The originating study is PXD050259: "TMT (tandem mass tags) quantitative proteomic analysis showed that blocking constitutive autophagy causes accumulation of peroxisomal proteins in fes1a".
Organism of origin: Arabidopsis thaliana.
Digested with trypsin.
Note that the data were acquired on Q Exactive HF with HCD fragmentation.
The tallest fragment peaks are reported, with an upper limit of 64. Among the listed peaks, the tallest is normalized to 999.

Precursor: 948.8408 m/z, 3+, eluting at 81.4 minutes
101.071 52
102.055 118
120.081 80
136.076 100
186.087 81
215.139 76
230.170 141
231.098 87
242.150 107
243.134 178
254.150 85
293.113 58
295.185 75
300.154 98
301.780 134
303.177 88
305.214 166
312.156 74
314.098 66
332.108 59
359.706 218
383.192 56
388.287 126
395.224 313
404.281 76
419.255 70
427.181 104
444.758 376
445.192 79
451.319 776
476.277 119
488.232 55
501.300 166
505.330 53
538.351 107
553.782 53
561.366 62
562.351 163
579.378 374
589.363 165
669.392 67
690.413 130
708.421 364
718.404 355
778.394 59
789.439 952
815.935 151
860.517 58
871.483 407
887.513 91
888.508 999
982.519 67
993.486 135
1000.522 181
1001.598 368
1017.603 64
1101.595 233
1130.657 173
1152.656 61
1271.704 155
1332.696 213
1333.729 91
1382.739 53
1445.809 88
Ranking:
* (+304.21)-NGLEAVIESDLQGLTEYEQK(+304.21) - 99%
PTMs: a TMTpro tag on the N-terminus and a TMTpro tag on K20
Formula: C112[13C]14H204N26[15N]4O43
Monoisotopic mass: 2843.5050 Da
Precursor error: -1.5 ppm
Intensity explained: 65%
Backbone bonds with an ion: 13 of 19
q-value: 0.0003
Residues the ladder does not order: E8-D10, L11-T15
Annotated peaks: 101.071: Q immonium, 102.055: E immonium, 136.076: Y immonium, 186.087: int QG, 215.139: int LT, 231.098: int TE, 242.150: int LQ, 243.134: int LE, 293.113: int EY, 300.154: int GLE, 305.214: tag ion, 314.098: int ESD-H2O, 332.108: int ESD, 419.255: b1, 445.192: int IESD, 451.319: y1, 476.277: b2, 561.366: a3, 562.351: y2-NH3, 579.378: y2, 589.363: b3, 690.413: y3-H2O, 708.421: y3, 718.404: b4, 789.439: b5, 860.517: a6, 871.483: y4, 888.508: b6, 982.519: y5-H2O, 1000.522: y5, 1001.598: b7, 1332.696: b10